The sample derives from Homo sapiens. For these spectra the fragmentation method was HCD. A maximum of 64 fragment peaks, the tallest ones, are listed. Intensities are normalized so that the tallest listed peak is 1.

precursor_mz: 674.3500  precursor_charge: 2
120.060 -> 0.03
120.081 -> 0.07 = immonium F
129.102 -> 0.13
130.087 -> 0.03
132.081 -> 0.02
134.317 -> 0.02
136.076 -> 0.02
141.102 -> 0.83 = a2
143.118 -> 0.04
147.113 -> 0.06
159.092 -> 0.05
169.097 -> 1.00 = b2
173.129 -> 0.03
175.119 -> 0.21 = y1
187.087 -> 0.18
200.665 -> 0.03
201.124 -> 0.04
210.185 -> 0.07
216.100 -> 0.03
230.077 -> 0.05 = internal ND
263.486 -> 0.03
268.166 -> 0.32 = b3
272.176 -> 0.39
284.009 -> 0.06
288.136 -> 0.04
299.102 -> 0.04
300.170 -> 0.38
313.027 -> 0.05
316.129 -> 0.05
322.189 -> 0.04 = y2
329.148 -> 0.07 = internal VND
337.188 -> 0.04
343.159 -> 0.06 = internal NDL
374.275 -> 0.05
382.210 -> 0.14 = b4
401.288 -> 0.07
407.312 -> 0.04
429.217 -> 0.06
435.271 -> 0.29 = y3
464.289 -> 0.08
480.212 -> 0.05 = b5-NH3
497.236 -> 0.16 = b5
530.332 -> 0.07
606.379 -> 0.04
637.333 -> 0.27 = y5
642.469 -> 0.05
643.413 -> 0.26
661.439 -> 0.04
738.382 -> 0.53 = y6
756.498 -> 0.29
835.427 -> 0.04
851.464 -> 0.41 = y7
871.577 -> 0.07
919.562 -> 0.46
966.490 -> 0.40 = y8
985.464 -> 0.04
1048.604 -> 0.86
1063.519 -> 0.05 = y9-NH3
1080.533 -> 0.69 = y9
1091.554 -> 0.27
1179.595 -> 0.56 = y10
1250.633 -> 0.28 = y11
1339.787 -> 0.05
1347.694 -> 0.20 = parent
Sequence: PAVNDLTSDLFR (prob. 99%)
Elemental formula: C59H94N16O20; Calculated monoisotopic mass: 1346.6830 Da; Cleavages seen: 10 of 11; Neutral mass: 1346.685 Da; Order not fixed by the main ion series: S8-D9